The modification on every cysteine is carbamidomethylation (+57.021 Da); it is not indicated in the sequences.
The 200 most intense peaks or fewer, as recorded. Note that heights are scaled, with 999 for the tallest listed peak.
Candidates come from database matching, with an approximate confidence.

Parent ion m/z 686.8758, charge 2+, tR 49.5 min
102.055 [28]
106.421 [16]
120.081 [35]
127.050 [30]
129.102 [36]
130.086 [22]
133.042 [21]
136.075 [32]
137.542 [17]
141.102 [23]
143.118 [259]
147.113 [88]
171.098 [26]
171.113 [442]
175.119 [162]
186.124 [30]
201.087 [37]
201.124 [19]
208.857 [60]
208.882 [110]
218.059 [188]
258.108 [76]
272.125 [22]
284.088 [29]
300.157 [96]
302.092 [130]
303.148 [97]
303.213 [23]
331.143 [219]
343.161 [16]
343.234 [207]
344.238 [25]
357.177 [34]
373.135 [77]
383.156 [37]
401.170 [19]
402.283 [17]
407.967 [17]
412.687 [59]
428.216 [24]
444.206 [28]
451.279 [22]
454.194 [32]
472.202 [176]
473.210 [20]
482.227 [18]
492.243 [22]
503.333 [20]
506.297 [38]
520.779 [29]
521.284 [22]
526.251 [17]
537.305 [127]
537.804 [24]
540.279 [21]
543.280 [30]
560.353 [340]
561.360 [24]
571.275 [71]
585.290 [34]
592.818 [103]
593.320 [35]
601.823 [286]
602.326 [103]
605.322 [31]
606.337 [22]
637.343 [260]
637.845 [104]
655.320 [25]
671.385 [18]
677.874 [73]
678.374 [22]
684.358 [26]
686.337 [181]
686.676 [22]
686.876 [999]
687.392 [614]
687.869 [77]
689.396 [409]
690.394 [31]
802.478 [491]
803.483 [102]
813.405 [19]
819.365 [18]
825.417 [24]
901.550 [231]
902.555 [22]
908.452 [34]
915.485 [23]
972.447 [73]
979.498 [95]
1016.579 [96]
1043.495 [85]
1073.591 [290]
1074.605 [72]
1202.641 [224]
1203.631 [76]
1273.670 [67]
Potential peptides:
1. VAEGDVLEGTVKR - 65%
2. VAEGDVIEGTVKR - 35%
Leucine and isoleucine cannot be told apart here.
Neutral mass: 1371.737 Da
Marked peaks for the leading candidate: 686.876 [precursor^2], 802.478 [y7], 171.113 [b2], 689.396 [y6], 560.353 [y5], 1073.591 [y10], 601.823 [y11^2], 637.343 [y12^2], 143.118 [a2], 901.550 [y8], 1202.641 [y11], 472.202 [b5], 175.119 [y1], 537.305 [y10^2], 637.845 [y12^2 13C], 602.326 [y11^2 13C], 592.818 [y11-H2O^2], 803.483 [y7 13C], 300.157 [b3], 1016.579 [y9], 373.135 [internal AEGD], 258.108 [internal AEG], 677.874 [precursor-H2O^2], 571.275 [b6], 1273.670 [y12], 201.087 [internal AE], 593.320 [y11-H2O^2 13C], 357.177 [b4], 454.194 [b5-H2O], 690.394 [y6 13C], 543.280 [a6], 102.055 [imm(E)], 684.358 [b7], 561.360 [y5 13C], 537.804 [y10^2 13C], 303.213 [y2], 902.555 [y8 13C], 678.374 [precursor-H2O^2 13C], 272.125 [internal GDV], 451.279 [y8^2], 503.333 [y4], 813.405 [b8], 401.170 [internal EGDV], 201.124 [internal TV], 671.385 [y6-H2O], 402.283 [y3]

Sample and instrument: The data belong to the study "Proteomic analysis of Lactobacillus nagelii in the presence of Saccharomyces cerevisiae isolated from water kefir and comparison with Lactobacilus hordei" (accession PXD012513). Sample details: organism: Liquorilactobacillus hordei; strain: TMW 1.1822; material: whole culture cells; treatment: none (single culture); time: 10 hour; medium: water kefir medium. Enzyme: trypsin. Mass spectrometer Q Exactive HF, fragmentation HCD.